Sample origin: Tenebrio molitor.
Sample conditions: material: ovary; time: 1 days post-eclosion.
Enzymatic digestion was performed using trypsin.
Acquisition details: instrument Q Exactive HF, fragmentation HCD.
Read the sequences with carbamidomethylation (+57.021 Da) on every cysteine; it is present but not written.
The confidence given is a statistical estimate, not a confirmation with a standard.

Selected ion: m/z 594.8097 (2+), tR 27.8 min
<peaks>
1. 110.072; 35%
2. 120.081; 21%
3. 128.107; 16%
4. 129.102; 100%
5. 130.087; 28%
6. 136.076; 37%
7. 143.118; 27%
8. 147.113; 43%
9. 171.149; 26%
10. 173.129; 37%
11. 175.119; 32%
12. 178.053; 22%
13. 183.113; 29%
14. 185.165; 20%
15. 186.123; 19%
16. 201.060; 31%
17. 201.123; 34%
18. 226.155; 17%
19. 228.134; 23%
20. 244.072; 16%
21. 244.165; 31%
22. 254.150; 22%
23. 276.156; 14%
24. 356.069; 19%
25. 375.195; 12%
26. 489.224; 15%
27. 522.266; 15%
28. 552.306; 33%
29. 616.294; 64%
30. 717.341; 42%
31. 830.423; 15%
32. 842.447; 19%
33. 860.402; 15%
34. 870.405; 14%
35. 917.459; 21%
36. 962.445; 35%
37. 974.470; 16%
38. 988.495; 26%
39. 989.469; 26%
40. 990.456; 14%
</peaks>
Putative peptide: VTASITPDQEK
Certainty: 99%
Other possibilities: nothing close
Modified residues: none | Calculated monoisotopic mass: 1187.6034 Da | Bonds covered: 7 of 10 | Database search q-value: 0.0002 | Protein match: Protein Wnt (GEV33_012642, A0A8J6H961) | Order not shown by the fragments: V1-T2, P7-Q9
Fragment assignments:
<peaks>
1. 110.072; 35% [unassigned]
2. 120.081; 21% [unassigned]
3. 128.107; 16% [unassigned]
4. 129.102; 100% [y1-H2O]
5. 130.087; 28% [y1-NH3]
6. 136.076; 37% [unassigned]
7. 143.118; 27% [unassigned]
8. 147.113; 43% [y1]
9. 171.149; 26% [unassigned]
10. 173.129; 37% [a2]
11. 175.119; 32% [unassigned]
12. 178.053; 22% [unassigned]
13. 183.113; 29% [b2-H2O]
14. 185.165; 20% [unassigned]
15. 186.123; 19% [unassigned]
16. 201.060; 31% [unassigned]
17. 201.123; 34% [b2]
18. 226.155; 17% [unassigned]
19. 228.134; 23% [unassigned]
20. 244.072; 16% [unassigned]
21. 244.165; 31% [a3]
22. 254.150; 22% [b3-H2O]
23. 276.156; 14% [y2]
24. 356.069; 19% [unassigned]
25. 375.195; 12% [unassigned]
26. 489.224; 15% [unassigned]
27. 522.266; 15% [unassigned]
28. 552.306; 33% [unassigned]
29. 616.294; 64% [y5]
30. 717.341; 42% [y6]
31. 830.423; 15% [y7]
32. 842.447; 19% [unassigned]
33. 860.402; 15% [unassigned]
34. 870.405; 14% [unassigned]
35. 917.459; 21% [y8]
36. 962.445; 35% [unassigned]
37. 974.470; 16% [unassigned]
38. 988.495; 26% [y9]
39. 989.469; 26% [unassigned]
40. 990.456; 14% [unassigned]
</peaks>